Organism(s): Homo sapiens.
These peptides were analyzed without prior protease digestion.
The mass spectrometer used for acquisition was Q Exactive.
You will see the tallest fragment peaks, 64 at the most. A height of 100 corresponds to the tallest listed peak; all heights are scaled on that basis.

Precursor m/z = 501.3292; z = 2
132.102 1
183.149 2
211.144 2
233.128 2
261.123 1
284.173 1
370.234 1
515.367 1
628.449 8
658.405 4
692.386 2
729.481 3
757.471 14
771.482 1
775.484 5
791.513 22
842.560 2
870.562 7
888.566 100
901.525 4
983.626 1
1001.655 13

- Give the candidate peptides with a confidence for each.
  IPYLRKVL, 99%

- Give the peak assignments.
  132.102 is y(1), 515.367 is y(4), 628.449 is y(5), 791.513 is y(6), 888.566 is y(7), 211.144 is b(2), 771.482 is b(6), 870.562 is b(7), 183.149 is a(2), 842.560 is a(7), 1001.655 is prec, 233.128 is int PY-28, 261.123 is int PY, 658.405 is int PYLRK, 757.471 is int PYLRKV

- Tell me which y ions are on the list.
  y1, y4, y5, y6 and y7.